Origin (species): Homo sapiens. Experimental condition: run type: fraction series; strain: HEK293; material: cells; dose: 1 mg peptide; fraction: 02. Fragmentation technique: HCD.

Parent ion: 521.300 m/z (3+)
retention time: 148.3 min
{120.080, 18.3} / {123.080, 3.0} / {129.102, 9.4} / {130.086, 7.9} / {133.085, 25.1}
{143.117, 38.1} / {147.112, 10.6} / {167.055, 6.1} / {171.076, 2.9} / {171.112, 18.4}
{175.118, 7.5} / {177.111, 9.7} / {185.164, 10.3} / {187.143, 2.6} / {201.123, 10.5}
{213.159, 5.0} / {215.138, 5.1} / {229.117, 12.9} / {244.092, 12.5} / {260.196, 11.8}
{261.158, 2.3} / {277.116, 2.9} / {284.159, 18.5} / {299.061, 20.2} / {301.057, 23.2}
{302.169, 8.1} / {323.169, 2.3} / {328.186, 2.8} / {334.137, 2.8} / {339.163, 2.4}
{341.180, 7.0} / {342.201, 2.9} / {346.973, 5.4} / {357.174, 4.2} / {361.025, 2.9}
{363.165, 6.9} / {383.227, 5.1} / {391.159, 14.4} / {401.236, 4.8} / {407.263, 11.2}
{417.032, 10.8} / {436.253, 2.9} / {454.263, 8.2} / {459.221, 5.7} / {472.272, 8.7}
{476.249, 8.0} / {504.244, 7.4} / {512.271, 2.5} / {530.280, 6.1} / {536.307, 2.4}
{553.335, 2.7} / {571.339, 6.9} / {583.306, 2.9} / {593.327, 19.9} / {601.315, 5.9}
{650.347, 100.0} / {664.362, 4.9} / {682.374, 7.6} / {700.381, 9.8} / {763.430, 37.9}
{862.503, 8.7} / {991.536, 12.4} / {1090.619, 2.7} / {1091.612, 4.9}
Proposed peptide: AVSTLVEVLGGEFLK - high, 99%
Mods: none
Explained intensity: 72%
Bonds covered: 11 of 14
Source protein: Importin subunit beta-1 (KPNB1, Q14974)
Protein positions: 631-645
Precursor neutral mass: 1560.878 Da
Stretches of unproven order: A1-V2, S3-L5
Annotation:
| m/z | ion |
|---|---|
| 120.080 | immonium F |
| 129.102 | y1-18 |
| 130.086 | y1-17 |
| 143.117 | a2 |
| 147.112 | y1 |
| 171.112 | b2 |
| 185.164 | LV-28 internal |
| 187.143 | TL-28 internal |
| 201.123 | VE-28 internal |
| 213.159 | LV internal |
| 215.138 | TL internal |
| 229.117 | VE internal |
| 244.092 | GGE internal |
| 260.196 | y2 |
| 261.158 | FL internal |
| 277.116 | EF internal |
| 284.159 | STL-18 internal |
| 302.169 | STL internal |
| 328.186 | VEV internal |
| 334.137 | GEF internal |
| 341.180 | b4-18 |
| 342.201 | LVE internal |
| 357.174 | LGGE internal |
| 391.159 | GGEF internal |
| 401.236 | VSTL internal |
| 407.263 | y3 |
| 454.263 | b5-18 |
| 472.272 | b5 |
| 536.307 | y4 |
| 553.335 | b6-18 |
| 571.339 | b6 |
| 593.327 | y5 |
| 650.347 | y6 |
| 682.374 | b7-18 |
| 700.381 | b7 |
| 763.430 | y7 |
| 862.503 | y8 |
| 991.536 | y9 |
| 1090.619 | y10 |